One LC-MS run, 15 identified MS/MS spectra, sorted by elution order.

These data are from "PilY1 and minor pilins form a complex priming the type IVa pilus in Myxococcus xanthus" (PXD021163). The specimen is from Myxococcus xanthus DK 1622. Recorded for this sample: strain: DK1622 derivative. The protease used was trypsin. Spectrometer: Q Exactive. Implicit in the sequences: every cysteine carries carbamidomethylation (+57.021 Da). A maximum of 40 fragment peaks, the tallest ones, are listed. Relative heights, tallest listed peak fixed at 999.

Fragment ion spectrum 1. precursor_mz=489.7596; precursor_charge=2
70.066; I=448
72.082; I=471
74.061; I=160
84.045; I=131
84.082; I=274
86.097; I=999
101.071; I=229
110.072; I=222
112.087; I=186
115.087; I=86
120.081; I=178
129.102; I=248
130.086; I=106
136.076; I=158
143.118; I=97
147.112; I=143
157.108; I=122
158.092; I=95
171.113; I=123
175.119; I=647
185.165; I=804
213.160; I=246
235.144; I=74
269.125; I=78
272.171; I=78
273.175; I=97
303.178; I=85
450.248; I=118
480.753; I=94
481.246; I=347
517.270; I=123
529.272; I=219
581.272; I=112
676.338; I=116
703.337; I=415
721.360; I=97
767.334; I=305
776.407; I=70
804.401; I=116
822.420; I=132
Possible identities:
* RTAAEFQR, probability 0.99
Molecular formula: C41H67N15O13
Matched intensity: 36%
Assignments:
mz,ion
74.061,immonium T
84.045,immonium E-H2O
101.071,immonium Q
112.087,immonium R-NH3
120.081,immonium F
157.108,y1-H2O
158.092,y1-NH3
175.119,y1
303.178,y2
450.248,y3
480.753,precursor-H2O^2
481.246,precursor-NH3^2
529.272,b5
676.338,b6
721.360,y6
776.407,a7
804.401,b7
822.420,y7

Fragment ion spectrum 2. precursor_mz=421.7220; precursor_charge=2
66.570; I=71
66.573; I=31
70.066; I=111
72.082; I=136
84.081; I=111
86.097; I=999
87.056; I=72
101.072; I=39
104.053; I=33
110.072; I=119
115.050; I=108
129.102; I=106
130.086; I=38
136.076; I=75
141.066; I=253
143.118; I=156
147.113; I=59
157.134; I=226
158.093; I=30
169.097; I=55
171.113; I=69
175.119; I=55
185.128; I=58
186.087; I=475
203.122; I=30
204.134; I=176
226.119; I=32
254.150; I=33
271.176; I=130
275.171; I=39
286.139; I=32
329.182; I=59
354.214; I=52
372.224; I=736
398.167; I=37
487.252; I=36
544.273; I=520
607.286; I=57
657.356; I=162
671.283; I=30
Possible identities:
* GGALGDPAGK, probability 0.99
Molecular formula: C35H59N11O13
Matched intensity: 80%
Assignments:
mz,ion
70.066,immonium P
84.081,immonium K-NH3
86.097,immonium L/I
87.056,a2
115.050,b2
129.102,y1-H2O
130.086,y1-NH3
143.118,internal LG-CO
147.113,y1
157.134,internal AL-CO
158.093,a3
169.097,internal PA
171.113,internal LG
185.128,internal AL
186.087,b3
204.134,y2
226.119,internal PAG
275.171,y3
286.139,internal LGD
329.182,y7^2
354.214,y4-H2O
372.224,y4
487.252,y5
544.273,y6
657.356,y7

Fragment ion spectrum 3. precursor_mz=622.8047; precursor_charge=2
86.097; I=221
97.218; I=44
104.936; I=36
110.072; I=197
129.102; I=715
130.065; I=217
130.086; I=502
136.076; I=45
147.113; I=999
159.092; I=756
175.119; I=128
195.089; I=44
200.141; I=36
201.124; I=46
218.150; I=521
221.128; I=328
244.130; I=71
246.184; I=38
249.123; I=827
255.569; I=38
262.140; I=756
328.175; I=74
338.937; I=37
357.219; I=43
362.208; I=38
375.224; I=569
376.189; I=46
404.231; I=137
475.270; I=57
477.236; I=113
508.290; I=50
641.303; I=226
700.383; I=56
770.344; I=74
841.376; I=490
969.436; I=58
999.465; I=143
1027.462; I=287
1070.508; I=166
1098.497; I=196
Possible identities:
* GNRPTDEAWAK, probability 0.99
Molecular formula: C53H81N17O18
Matched intensity: 58%
Assignments:
mz,ion
129.102,y1-H2O
130.086,y1-NH3
147.113,y1
159.092,immonium W
200.141,y2-H2O
201.124,y2-NH3
218.150,y2
328.175,b3
404.231,y3
475.270,y4
641.303,b6
770.344,b7
841.376,b8
999.465,a9
1027.462,b9
1070.508,a10
1098.497,b10

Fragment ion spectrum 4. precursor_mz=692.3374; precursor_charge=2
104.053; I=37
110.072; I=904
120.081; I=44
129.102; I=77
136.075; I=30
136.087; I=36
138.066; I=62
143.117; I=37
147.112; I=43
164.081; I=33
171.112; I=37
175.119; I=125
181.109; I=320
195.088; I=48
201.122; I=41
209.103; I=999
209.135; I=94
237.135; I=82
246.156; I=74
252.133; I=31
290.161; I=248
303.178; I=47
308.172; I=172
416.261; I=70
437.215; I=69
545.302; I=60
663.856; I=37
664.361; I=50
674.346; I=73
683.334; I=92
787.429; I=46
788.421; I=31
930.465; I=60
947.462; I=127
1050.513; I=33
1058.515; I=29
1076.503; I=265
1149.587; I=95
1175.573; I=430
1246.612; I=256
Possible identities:
* HAVECLEELGAR, probability 0.99
Molecular formula: C57H94N18O20S
Matched intensity: 82%
Assignments:
mz,ion
110.072,immonium H
143.117,internal AV-CO
171.112,internal AV
175.119,y1
181.109,a2
209.103,b2
246.156,y2
290.161,b3-H2O
303.178,y3
308.172,b3
416.261,y4
437.215,b4
545.302,y5
674.346,y6
683.334,precursor-H2O^2
787.429,y7
947.462,y8
1076.503,y9
1175.573,y10
1246.612,y11

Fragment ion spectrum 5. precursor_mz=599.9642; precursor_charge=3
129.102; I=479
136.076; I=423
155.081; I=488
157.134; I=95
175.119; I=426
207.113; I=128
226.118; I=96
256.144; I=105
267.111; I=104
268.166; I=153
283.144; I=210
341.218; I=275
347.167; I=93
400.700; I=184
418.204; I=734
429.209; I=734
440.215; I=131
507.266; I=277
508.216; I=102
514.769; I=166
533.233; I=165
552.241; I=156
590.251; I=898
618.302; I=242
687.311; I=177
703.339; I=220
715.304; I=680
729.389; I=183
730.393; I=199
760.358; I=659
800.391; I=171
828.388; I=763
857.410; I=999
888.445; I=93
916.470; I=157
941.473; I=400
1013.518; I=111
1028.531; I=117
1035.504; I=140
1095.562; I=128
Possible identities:
* LDEHGYILPGLGDAGDR, probability 0.99
Molecular formula: C78H120N22O27
Matched intensity: 70%
Assignments:
mz,ion
136.076,immonium Y
155.081,internal PG
175.119,y1
268.166,internal LPG
347.167,y3
418.204,y4
429.209,y9^2
440.215,internal PGLGD
533.233,y5
552.241,b5
590.251,y6
687.311,a6
703.339,y7
715.304,b6
760.358,y8
800.391,a7
828.388,b7
857.410,y9
941.473,b8

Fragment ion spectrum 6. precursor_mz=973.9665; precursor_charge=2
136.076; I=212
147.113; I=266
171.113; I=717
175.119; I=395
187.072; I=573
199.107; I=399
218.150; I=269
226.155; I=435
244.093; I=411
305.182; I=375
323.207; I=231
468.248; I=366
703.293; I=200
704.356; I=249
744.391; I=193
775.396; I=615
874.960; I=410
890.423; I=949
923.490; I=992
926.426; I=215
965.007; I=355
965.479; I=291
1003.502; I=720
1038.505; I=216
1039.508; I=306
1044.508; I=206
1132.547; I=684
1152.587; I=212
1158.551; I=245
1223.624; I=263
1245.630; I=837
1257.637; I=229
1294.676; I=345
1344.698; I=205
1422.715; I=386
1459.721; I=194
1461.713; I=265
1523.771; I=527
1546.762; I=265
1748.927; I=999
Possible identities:
* GEIDAGFVNHYYLYSAK, probability 0.99
Molecular formula: C91H127N21O27
Matched intensity: 28%
Assignments:
mz,ion
136.076,immonium Y
147.113,y1
187.072,b2
218.150,y2
244.093,internal DAG
305.182,y3
468.248,y4
744.391,y6
890.423,y7-NH3
1044.508,y8
1158.551,y9
1257.637,y10
1461.713,y12

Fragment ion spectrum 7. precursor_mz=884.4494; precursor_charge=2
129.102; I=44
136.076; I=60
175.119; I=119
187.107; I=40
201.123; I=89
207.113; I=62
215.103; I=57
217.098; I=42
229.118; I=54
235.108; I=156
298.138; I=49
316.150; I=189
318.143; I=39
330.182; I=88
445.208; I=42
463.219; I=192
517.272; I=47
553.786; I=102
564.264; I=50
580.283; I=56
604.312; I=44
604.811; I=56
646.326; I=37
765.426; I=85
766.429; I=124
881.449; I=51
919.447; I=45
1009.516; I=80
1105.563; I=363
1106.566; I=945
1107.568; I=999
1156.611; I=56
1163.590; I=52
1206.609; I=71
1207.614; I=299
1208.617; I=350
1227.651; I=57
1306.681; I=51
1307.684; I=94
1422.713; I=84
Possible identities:
* FSLDVTPGADSAGYIVR, probability 0.90
Molecular formula: C79H122N20O26
Matched intensity: 27%
Assignments:
mz,ion
136.076,immonium Y
175.119,y1
207.113,a2
217.098,b2-H2O
235.108,b2
298.138,internal SLD-H2O
316.150,internal SLD
330.182,b3-H2O
445.208,b4-H2O
463.219,b4
765.426,y7
1105.563,y11
1206.609,y12

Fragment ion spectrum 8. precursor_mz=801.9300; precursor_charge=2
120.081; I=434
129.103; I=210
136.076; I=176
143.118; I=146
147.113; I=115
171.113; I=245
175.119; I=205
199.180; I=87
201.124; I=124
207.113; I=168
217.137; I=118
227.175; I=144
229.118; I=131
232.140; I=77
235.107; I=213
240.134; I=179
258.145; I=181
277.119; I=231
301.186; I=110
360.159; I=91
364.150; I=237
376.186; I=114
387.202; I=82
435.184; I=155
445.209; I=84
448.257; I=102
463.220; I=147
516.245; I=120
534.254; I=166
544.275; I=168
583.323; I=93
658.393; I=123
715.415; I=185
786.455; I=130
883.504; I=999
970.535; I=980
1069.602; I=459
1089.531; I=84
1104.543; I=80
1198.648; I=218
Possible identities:
* VASFEVSPAGPLFGPK, probability 0.99
Molecular formula: C76H115N17O21
Matched intensity: 82%
Assignments:
mz,ion
120.081,immonium F
129.103,y1-H2O
143.118,a2
147.113,y1
171.113,b2
201.124,internal EV-CO
207.113,internal SF-CO
229.118,internal EV
235.107,internal SF
240.134,b3-H2O
258.145,b3
277.119,internal FE
301.186,y3
364.150,internal SFE
376.186,internal FEV
387.202,b4-H2O
448.257,y4
463.220,internal SFEV
516.245,b5-H2O
534.254,b5
583.323,internal PAGPLF
658.393,y6
715.415,y7
786.455,y8
883.504,y9
970.535,y10
1069.602,y11
1198.648,y12

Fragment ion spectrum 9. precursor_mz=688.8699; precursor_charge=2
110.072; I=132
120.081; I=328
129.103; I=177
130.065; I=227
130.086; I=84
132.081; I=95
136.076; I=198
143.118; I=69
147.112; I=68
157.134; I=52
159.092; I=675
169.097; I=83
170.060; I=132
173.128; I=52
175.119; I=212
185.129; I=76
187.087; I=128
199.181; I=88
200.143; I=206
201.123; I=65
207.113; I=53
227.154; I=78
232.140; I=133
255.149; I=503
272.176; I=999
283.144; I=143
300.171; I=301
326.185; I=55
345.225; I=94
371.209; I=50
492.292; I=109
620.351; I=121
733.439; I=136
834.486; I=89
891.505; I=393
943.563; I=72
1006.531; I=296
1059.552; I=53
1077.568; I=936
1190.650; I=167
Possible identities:
* WLADGTLQFLGR, probability 0.99
Molecular formula: C64H97N17O17
Matched intensity: 66%
Assignments:
mz,ion
120.081,immonium F
157.134,internal LA-CO
159.092,immonium W
175.119,y1
185.129,internal LA
232.140,y2
272.176,a2
300.171,b2
345.225,y3
371.209,b3
492.292,y4
620.351,y5
733.439,y6
834.486,y7
891.505,y8
1006.531,y9
1059.552,y10-H2O
1077.568,y10
1190.650,y11

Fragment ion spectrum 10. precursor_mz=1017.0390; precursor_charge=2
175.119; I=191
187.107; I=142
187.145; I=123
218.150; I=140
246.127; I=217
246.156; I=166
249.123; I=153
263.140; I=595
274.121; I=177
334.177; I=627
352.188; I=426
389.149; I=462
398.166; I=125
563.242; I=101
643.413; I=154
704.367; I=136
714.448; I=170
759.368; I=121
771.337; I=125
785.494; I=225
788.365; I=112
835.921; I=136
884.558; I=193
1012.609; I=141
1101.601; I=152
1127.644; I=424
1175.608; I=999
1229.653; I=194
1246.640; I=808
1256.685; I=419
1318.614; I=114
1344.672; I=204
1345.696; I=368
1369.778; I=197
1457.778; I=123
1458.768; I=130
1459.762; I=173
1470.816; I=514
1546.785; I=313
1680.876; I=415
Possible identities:
* GDFSGVTLEDQVAALQALAK, probability 0.90
Molecular formula: C89H145N23O31
Matched intensity: 30%
Assignments:
mz,ion
218.150,y2
389.149,b4-H2O
563.242,b6
643.413,y6
714.448,y7
759.368,b8-H2O
785.494,y8
884.558,y9
1012.609,y10
1127.644,y11
1256.685,y12
1369.778,y13
1470.816,y14

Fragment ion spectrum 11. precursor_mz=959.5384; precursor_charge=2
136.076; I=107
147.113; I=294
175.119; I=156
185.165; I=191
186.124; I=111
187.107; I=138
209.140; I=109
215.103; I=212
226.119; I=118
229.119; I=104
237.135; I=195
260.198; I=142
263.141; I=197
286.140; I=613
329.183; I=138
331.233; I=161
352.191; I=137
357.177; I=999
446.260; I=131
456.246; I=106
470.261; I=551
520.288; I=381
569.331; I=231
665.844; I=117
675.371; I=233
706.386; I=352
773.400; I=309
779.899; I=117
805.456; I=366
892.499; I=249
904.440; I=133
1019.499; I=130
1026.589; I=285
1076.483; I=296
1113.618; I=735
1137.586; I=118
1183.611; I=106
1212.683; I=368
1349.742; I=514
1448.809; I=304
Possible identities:
* DVAAIVHVSPLQELDALK, probability 0.99
Molecular formula: C86H144N22O27
Matched intensity: 70%
Assignments:
mz,ion
147.113,y1
187.107,a2
209.140,internal VH-CO
215.103,b2
229.119,internal LD
237.135,internal VH
260.198,y2
286.140,b3
329.183,a4
331.233,y3
357.177,b4
446.260,y4
470.261,b5
569.331,b6
675.371,y12^2
706.386,b7
805.456,b8
1026.589,y9
1113.618,y10
1212.683,y11
1349.742,y12
1448.809,y13

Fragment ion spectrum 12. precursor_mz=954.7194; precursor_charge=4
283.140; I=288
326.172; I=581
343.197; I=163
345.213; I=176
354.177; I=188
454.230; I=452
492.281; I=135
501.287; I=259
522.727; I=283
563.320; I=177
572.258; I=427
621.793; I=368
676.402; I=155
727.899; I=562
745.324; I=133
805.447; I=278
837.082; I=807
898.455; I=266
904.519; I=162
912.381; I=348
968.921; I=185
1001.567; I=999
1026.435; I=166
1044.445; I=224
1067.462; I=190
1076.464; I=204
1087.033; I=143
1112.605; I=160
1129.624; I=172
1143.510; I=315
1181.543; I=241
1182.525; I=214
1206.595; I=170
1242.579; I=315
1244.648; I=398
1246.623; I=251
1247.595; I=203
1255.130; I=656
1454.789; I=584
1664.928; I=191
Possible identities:
* KTDHTCATEVVMDGYDINTPLPLDQPVEIAFTPK, probability 0.90
Molecular formula: C168H263N41O56S2
Matched intensity: 74%
Assignments:
mz,ion
283.140,b5-H2O^2
326.172,internal PLD
345.213,y3
454.230,internal PLDQ
492.281,y4
501.287,y9^2
522.727,b9^2
563.320,y5
572.258,b10^2
621.793,b11^2
676.402,y6
727.899,y13^2
805.447,y7
904.519,y8
912.381,b16^2
968.921,b17^2
1001.567,y9
1026.435,b9-H2O
1044.445,b9
1067.462,b19-H2O^2
1076.464,b19^2
1112.605,y10-NH3
1129.624,y10
1143.510,b10
1181.543,b21^2
1242.579,b11
1244.648,y11
1454.789,y13
1664.928,y15

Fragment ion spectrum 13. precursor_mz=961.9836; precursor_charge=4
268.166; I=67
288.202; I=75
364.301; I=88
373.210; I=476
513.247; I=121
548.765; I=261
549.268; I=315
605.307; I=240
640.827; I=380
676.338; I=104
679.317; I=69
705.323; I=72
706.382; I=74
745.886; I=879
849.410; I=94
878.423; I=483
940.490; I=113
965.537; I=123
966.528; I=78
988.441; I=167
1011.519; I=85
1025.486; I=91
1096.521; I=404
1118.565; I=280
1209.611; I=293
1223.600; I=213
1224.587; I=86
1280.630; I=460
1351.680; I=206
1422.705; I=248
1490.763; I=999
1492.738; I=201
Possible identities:
* RMDLYAQFALAAAQM(+15.99)AVTESGIPIGPDAPHGYIPEK, probability 0.90
Molecular formula: C172H266N44O52S2
Matched intensity: 88%
Assignments:
mz,ion
268.166,internal GIP
373.210,y3
513.247,b8^2
548.765,b9^2
549.268,b9^2+i
605.307,b10^2
640.827,b11^2
676.338,b12^2
679.317,b5
706.382,y6
745.886,y14^2
849.410,b15^2
878.423,b7
940.490,y8
1011.519,y9
1025.486,b8
1096.521,b9
1209.611,b10
1223.600,y11
1280.630,b11
1351.680,b12
1422.705,b13
1490.763,y14
1492.738,b29-H2O^2

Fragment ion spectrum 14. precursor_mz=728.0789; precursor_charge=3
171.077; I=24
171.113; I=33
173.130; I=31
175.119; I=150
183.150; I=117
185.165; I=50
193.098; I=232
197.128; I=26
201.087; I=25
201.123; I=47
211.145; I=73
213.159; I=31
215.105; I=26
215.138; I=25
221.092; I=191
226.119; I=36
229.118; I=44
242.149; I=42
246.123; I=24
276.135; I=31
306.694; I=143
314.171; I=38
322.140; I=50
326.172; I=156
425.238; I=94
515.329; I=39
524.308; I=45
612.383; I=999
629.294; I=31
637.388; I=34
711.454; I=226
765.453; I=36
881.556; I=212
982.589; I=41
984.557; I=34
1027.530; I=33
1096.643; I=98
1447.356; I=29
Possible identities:
* GYTPIDVVLQNTGLVPLQVR, probability 0.90
Molecular formula: C99H164N26O29
Matched intensity: 90%
Assignments:
mz,ion
171.113,internal GL
175.119,y1
183.150,internal PI-CO
185.165,internal VL-CO
193.098,a2
197.128,internal VP
201.123,internal ID-CO
211.145,internal PI
213.159,internal VL
215.105,internal DV
221.092,b2
229.118,internal ID
242.149,internal LQ
306.694,y5^2
314.171,internal DVV
322.140,b3
326.172,internal PID
425.238,internal PIDV
515.329,y4
524.308,internal PIDVV
612.383,y5
629.294,b6-H2O
637.388,internal PIDVVL
711.454,y6
881.556,y8
1096.643,y10

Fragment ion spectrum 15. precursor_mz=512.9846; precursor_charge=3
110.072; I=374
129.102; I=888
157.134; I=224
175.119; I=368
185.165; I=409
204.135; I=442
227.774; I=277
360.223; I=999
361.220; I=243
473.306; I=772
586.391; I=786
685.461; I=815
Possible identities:
* VSDIGPGLLVLLGVGK, probability 0.90
Molecular formula: C71H125N17O20
Matched intensity: 71%
Assignments:
mz,ion
129.102,y1-H2O
204.135,y2
360.223,y4
473.306,y5
586.391,y6
685.461,y7